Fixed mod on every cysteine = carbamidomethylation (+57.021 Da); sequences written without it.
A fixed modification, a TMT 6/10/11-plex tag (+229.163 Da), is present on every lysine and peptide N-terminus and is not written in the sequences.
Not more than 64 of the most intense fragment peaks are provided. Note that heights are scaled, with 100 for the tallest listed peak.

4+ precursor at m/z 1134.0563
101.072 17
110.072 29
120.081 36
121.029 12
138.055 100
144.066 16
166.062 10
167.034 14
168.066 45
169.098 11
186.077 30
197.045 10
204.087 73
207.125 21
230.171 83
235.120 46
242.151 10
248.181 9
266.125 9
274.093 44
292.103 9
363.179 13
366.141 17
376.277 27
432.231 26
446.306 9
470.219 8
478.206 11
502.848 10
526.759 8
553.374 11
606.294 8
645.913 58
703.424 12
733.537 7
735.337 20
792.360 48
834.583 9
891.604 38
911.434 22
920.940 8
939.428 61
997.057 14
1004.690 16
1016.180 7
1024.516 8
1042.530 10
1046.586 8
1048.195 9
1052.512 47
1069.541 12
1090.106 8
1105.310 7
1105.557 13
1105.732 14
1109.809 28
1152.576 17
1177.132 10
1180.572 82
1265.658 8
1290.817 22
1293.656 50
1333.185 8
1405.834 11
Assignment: SDSSEGFLQLPHQDS[Phospho]QDSSSVGSNSLEDGQTLGTKK (55%); SDSSEGFLQLPHQDSQDSS[Phospho]SVGSNSLEDGQTLGTKK (20%); SDSSEGFLQLPHQDSQDS[Phospho]SSVGSNSLEDGQTLGTKK (20%); SDSSEGFLQLPHQDSQDSSS[Phospho]VGSNSLEDGQTLGTKK (5%)
The doubt is over which residue is modified.
Peak identities for the first candidate:
m/z 230.171: intact tag
m/z 1180.572: b9
m/z 939.428: b7
m/z 645.913: y8^2+
m/z 1293.656: b10
m/z 792.360: b6
m/z 1052.512: b8
m/z 235.120: int PH
m/z 891.604: y4
m/z 120.081: imm(F)
m/z 110.072: imm(H)
m/z 376.277: y1
m/z 432.231: b2
m/z 911.434: a7
m/z 1290.817: y8
m/z 207.125: int PH-CO
m/z 735.337: b5
m/z 101.072: imm(Q)
m/z 1152.576: a9
m/z 1004.690: y5
m/z 997.057: y15^2+
m/z 1105.732: y6
m/z 363.179: int PHQ
m/z 703.424: y9^2+
m/z 553.374: y6^2+
m/z 1405.834: y9
m/z 478.206: int PHQD
m/z 242.151: int LQ
m/z 1177.132: y19^2+
m/z 502.848: y5^2+
m/z 834.583: y3
m/z 266.125: int HQ
m/z 446.306: y4^2+
m/z 1046.586: y16^2+
m/z 1333.185: y22-H3PO4^2+
m/z 606.294: b4
m/z 1024.516: a8
m/z 1265.658: a10
m/z 1090.106: y17^2+
m/z 733.537: y2

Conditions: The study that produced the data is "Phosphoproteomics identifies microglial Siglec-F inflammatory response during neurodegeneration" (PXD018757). The sample analysed here came from Mus musculus. Recorded for this sample: method: TMT labelled, phosphopeptide enrichment, LC-MS/MS. Digestion: trypsin. The fragments were produced by HCD.